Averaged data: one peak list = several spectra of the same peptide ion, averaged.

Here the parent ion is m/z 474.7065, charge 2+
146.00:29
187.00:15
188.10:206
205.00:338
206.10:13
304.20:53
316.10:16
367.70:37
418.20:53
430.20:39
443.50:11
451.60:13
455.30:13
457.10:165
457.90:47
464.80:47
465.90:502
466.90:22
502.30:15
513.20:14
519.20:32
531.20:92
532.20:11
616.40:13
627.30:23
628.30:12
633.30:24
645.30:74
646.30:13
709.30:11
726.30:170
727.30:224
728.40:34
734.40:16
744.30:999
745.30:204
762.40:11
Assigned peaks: 205.00 y1 +W | 304.20 y2 +V | 418.20 y3 +N | 519.20 y4 +T | 633.30 y5 +N | 430.20 b4 | 531.20 b5 +T | 645.30 b6 +N | 744.30 b7 +V | 188.10 y1-NH3 | 627.30 b6-H2O | 726.30 b7-H2O | 727.30 b7-NH3 | 465.90 prec-H2O^2 | 532.20 b5+i | 646.30 b6+i | 728.40 b7-NH3+i
Peptide call: DAENTNVW (very high)
Modified residues: none
Molecular formula: C40H57N11O16
Share of listed intensity explained: 80%
Cleavages seen: 5 of 7
From protein: Alpha-S1-casein (Csn1s1, P02661)
Species: Rattus norvegicus
Order not shown by the fragments: D1-E3

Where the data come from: Material from Rattus norvegicus was analysed. These are CID spectra. Expect fragment mass errors of up to 0.5 m/z.